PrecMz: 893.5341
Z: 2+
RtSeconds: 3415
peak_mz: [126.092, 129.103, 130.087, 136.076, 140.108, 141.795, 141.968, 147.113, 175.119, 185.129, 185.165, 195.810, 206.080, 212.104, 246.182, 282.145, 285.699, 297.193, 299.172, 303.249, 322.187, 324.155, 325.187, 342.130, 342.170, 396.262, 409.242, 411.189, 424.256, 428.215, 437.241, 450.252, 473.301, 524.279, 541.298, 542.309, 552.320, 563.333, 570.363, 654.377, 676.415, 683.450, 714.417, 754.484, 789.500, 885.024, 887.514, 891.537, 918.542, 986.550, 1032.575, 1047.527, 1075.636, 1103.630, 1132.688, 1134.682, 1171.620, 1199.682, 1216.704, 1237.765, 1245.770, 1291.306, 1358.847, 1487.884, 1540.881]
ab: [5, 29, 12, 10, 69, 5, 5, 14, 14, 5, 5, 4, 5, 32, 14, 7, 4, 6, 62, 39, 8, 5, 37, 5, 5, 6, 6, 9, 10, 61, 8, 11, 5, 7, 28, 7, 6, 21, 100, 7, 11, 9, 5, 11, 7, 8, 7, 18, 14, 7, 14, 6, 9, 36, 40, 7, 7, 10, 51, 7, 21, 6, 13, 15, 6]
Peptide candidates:
  NK[Propionyl]ELIGK[Propionyl]HAIPNLVK - 0.90
Modifications: propionylation on K2 and propionylation on K7
Elemental formula: C82H140N22O22
Precursor error: +1.3 ppm
Intensity explained: 68%
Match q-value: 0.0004
Stretches of unproven order: N1-K2, G6-K7
Peak annotations: 129.103 -> y1-H2O, 130.087 -> y1-NH3, 147.113 -> y1, 185.129 -> int. AI, 212.104 -> int. PN, 246.182 -> y2, 282.145 -> b2-NH3, 299.172 -> b2, 322.187 -> int. K[Propionyl]H, 325.187 -> int. IPN, 411.189 -> b3-NH3, 424.256 -> int. PNLV, 428.215 -> b3, 473.301 -> y4, 524.279 -> b4-NH3, 541.298 -> b4, 552.320 -> b9++, 570.363 -> y5, 654.377 -> b5, 683.450 -> y6, 714.417 -> b12++, 754.484 -> y7, 885.024 -> parent-NH3++, 891.537 -> y8, 1032.575 -> b8, 1103.630 -> b9, 1132.688 -> y10, 1199.682 -> b10-NH3, 1216.704 -> b10, 1245.770 -> y11, 1358.847 -> y12, 1487.884 -> y13, 1540.881 -> b13

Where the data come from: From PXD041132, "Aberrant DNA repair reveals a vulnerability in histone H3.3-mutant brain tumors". Species: Homo sapiens. Digest: trypsin. Precursors were fragmented using HCD; instrument: Q Exactive HF.